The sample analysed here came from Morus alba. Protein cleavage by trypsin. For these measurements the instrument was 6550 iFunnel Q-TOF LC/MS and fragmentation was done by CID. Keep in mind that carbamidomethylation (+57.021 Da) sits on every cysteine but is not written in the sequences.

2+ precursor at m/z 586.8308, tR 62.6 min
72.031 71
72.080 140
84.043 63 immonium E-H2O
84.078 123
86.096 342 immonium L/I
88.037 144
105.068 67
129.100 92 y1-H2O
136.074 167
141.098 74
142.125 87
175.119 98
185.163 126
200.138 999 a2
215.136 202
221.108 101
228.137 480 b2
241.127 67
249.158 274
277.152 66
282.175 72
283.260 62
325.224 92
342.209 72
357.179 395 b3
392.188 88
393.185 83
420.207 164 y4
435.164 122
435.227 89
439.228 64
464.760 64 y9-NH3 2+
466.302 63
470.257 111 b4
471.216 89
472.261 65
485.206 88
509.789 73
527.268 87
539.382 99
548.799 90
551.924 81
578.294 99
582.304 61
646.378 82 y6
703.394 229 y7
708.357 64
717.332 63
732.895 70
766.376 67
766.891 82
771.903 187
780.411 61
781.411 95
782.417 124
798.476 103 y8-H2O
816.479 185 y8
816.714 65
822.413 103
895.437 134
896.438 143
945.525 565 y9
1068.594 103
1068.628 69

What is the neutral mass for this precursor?
The m/z less the proton mass (1.00728), all multiplied by 2, is 1171.647 Da.

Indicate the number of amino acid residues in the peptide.
Length: 11 residues.

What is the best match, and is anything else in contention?
NIEIGIIGTDK - very high

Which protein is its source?
Proteasome subunit alpha type (L484_009634, W9R4F2, Morus notabilis), residues 207 to 217.